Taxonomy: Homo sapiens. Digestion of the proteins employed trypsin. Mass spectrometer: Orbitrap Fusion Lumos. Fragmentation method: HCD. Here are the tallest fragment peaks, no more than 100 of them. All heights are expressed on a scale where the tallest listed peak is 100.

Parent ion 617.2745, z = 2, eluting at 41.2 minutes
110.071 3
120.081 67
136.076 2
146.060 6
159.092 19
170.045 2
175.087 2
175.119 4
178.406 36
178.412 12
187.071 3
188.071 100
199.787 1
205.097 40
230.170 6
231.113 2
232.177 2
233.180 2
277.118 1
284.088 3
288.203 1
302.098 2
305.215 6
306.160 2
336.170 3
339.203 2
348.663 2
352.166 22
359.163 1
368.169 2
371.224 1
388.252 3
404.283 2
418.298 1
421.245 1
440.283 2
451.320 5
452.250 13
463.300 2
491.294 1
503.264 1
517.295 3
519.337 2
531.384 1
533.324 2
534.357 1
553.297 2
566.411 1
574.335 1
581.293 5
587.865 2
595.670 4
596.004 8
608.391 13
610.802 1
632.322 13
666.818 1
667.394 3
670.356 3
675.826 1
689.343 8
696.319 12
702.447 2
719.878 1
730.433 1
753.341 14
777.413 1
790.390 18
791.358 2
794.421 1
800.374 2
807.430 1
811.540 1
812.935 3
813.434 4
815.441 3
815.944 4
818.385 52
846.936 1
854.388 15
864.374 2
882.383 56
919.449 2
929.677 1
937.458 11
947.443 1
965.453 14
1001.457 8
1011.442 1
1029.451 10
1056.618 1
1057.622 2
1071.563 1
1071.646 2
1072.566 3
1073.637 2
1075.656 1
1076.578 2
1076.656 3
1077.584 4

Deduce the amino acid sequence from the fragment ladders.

A precursor at m/z 617.2745 with charge 2+ means a neutral mass of 1232.534 Da.

For the b series, read from the N-terminus and start from a proton (1.007):
b1 452.250: +451.243 = M(+15.99) with the terminal +304.21
b2 581.293: +129.043 = E
b3 696.319: +115.026 = D
b4 753.341: +57.022 = G
b5 882.383: +129.042 = E
b6 1029.451: +147.068 = F
Between the last b ion and the whole peptide (MH+ - H2O): 186.08 = W

The peptide matched here is [+304.2071]-M[+15.9949]EDGEFW; its mass is calculated as 1232.534 Da.

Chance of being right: 99%
Peak assignments: 120.08 (Imm-F) | 159.09 (Imm-W) | 205.10 (y1+) | 284.09 (EDG-H2O internal) | 302.10 (EDG internal) | 305.22 (intact tag) | 352.17 (y2+) | 452.25 (b1+) | 517.30 (b2-CH4SO+) | 553.30 (a2+) | 581.29 (b2+) | 632.32 (b3-CH4SO+) | 689.34 (b4-CH4SO+) | 696.32 (b3+) | 753.34 (b4+) | 818.39 (b5-CH4SO+) | 854.39 (a5+) | 864.37 (b5-H2O+) | 882.38 (b5+) | 965.45 (b6-CH4SO+) | 1001.46 (a6+) | 1011.44 (b6-H2O+) | 1029.45 (b6+)